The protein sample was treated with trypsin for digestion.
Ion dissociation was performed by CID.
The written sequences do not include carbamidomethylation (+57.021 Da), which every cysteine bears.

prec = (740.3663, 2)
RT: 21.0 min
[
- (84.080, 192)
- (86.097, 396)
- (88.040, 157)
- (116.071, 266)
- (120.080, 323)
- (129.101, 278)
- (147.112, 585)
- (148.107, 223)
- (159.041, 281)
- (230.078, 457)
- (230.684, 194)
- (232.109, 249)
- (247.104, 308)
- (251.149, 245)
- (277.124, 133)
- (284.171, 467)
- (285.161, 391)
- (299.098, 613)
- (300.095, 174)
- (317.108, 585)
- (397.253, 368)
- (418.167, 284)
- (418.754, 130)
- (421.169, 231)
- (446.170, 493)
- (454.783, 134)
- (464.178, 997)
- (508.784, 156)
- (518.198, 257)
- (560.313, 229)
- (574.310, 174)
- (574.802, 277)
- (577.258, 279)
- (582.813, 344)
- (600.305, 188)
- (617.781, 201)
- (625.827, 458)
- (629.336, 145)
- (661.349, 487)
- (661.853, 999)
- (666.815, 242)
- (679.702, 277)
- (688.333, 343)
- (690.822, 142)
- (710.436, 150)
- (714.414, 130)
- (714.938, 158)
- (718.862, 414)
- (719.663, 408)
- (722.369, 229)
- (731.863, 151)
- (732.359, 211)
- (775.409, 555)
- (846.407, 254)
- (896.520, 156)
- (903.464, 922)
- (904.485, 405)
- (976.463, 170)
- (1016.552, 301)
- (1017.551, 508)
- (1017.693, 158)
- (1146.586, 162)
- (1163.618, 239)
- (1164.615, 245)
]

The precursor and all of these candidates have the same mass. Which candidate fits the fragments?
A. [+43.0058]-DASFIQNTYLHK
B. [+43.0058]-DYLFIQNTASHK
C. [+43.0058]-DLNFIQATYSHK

Option A. Looking at matched b and y ions, we get 16 for A, 4 for B and 4 for C.

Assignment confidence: probable, 90%
Fragment ions: {"y1": 147.11, "y2": 284.17, "y3": 397.25, "y4": 560.31, "y6": 775.41, "y7": 903.46, "y8": 1016.55, "y8^2": 508.78, "y9": 1163.62, "y10^2": 625.83, "y11^2": 661.35, "b1": 159.04, "b2": 230.08, "b3": 317.11, "b4": 464.18, "b5": 577.26, "y1-H2O": 129.10, "y9-NH3": 1146.59, "b3-H2O": 299.10, "b4-H2O": 446.17, "internal-LH": 251.15, "immonium K-NH3": 84.08, "immonium L/I": 86.10, "immonium D": 88.04, "immonium F": 120.08, "y9+i": 1164.62}